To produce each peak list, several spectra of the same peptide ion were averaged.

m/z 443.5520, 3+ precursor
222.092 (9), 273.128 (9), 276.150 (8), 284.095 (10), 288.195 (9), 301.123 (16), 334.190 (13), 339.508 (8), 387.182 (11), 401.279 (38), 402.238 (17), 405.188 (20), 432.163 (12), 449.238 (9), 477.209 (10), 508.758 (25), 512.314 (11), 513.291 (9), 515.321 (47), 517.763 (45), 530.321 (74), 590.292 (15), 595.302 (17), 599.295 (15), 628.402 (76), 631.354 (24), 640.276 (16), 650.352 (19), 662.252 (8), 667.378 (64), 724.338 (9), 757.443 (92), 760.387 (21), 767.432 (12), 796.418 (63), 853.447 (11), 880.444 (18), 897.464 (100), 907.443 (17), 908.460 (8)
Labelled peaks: int YH-CO 273.128, y2 288.195, int YH 301.123, y5^2 334.190, y3 401.279, b3 432.163, y7^2 449.238, y8-H2O^2 508.758, y4-H2O 512.314, y4-NH3 513.291, y8^2 517.763, y4 530.321, y9-H2O^2 590.292, y9^2 599.295, y5-NH3 650.352, b5 662.252, y5 667.378, y6 796.418, y7-NH3 880.444, y7 897.464
Ranking:
1. MYHTEHELLR: 99%
Modifications: none
Theoretical neutral mass: 1327.6343 Da
Residues the ladder does not order: L9-R10

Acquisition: Sampled organism(s): Zea mays. Method used for fragmentation: CID.